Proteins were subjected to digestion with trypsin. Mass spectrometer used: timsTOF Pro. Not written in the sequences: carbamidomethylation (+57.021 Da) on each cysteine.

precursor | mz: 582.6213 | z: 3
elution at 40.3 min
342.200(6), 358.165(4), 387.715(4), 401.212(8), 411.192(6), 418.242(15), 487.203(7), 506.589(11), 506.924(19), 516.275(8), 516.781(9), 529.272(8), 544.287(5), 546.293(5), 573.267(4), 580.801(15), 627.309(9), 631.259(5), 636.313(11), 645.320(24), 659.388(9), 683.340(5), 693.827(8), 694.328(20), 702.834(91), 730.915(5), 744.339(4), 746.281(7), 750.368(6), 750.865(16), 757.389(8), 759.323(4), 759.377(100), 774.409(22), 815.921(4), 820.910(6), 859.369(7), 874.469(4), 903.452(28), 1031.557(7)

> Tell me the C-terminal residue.
Arginine (R)

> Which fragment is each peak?
418.242,y3 +KDR
546.293,y4 +Q
659.388,y5 +L
774.409,y6 +D
387.715,y6++
903.452,y7 +E
1031.557,y8 +K
516.275,y8++
580.801,y9++ +E
645.320,y10++ +E
702.834,y11++ +D
759.377,y12++ +L
506.589,y12+++
815.921,y13++ +I
342.200,b3 +DIL
401.212,y3-NH3
529.272,y4-NH3
757.389,y6-NH3
636.313,y10-H2O++
693.827,y11-H2O++
694.328,y11-NH3++
750.368,y12-H2O++
750.865,y12-NH3++
487.203,int. LDEE
506.924,y12+++ isotope
516.781,y8++ isotope

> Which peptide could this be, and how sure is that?
DILDEEKEDLQKDR
Probability correct: 99%